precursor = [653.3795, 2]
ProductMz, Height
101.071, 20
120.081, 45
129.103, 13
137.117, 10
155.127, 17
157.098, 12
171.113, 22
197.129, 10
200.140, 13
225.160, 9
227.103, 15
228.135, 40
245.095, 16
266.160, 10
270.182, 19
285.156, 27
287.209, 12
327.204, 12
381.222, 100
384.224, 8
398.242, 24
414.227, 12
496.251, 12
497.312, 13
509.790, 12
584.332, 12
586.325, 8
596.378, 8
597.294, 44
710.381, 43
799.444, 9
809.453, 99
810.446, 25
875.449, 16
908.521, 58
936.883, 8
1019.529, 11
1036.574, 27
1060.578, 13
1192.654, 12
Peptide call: LGVQVVITDPEK(+8)
Estimated confidence: firm, 99%
Molecular formula: C52[13C]6H100N12[15N]2O19
Precursor error: +1.0 ppm
Bond coverage: 10 of 11
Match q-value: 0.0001
Species: Homo sapiens
Precursor neutral mass: 1304.744 Da
Order taken from the database: P10-E11
Matched peaks: 381.222 [y3]; 809.453 [y7]; 908.521 [y8]; 597.294 [y5]; 710.381 [y6]; 228.135 [VQ internal]; 285.156 [GVQ internal]; 1036.574 [y9]; 398.242 [b4]; 171.113 [b2]; 101.071 [immonium Q]; 270.182 [b3]; 155.127 [y1]; 227.103 [PE internal]; 200.140 [VQ-CO internal]; 129.103 [GV-CO internal]; 497.312 [b5]; 496.251 [y4]; 509.790 [y9-H2O²⁺]; 157.098 [GV internal]; 327.204 [VQV internal]; 1192.654 [y11]; 266.160 [y2-H2O]; 137.117 [y1-H2O]; 384.224 [GVQV internal]; 596.378 [b6]

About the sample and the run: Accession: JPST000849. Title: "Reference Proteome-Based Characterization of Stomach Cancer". This sample is of Homo sapiens origin. Sample details: strain: SNU-1; material: cells; health: stomach cancer; fraction: fraction 7. For digestion, trypsin was used. The spectra come from Q Exactive, and fragmentation was by HCD.